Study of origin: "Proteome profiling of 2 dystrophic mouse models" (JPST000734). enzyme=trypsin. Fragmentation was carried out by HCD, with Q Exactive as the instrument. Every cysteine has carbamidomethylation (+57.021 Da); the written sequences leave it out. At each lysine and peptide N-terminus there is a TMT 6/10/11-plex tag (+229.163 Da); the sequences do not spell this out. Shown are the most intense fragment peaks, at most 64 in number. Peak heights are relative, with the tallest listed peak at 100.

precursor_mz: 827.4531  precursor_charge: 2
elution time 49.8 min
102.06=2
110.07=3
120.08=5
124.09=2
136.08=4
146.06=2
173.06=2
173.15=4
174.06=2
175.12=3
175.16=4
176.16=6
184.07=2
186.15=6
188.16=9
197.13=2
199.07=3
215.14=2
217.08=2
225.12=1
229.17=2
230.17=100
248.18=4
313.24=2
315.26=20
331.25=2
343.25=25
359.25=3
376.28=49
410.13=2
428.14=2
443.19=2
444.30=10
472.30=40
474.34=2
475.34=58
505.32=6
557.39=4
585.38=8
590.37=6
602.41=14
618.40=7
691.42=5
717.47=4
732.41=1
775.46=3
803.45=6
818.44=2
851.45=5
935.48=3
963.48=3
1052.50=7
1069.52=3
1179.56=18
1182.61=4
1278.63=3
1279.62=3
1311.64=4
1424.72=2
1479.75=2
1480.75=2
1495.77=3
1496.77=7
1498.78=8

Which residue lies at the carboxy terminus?
K = lysine.

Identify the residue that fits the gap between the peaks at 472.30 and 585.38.
Measured gap 113.08 versus residue mass 113.08: a match to leucine or isoleucine (L/I).

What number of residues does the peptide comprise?
Length: 9 residues.

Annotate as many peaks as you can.
376.28 y(1) +K, 475.34 y(2) +V, 590.37 y(3) +D, 691.42 y(4) +T, 851.45 y(5) +C, 1069.52 y(6) +W(diox), 1182.61 y(7) +L, 1311.64 y(8) +E, 343.25 b(1) +L, 472.30 b(2) +E, 585.38 b(3) +L, 803.45 b(4) +W(diox), 963.48 b(5) +C, 1179.56 b(7) +TD, 1278.63 b(8) +V, 359.25 y(1)-NH3, 1052.50 y(6)-NH3, 315.26 a(1), 444.30 a(2), 557.39 a(3), 775.46 a(4), 935.48 a(5), 818.44 precursor-H2O^2+, 199.07 int(TD-H2O), 217.08 int(TD), 102.06 imm E, 230.17 whole tag, 1279.62 b(8) iso1

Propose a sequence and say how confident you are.
LELW(diox)CTDVK
Match confidence: strong, 90%
Competing matches: none

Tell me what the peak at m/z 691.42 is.
Ion y(4) is the peak at m/z 691.42: the last 4 residues (TDVK), charge 1+.

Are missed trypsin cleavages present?
No.

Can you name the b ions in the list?
b1, b2, b3, b4, b5, b7 and b8.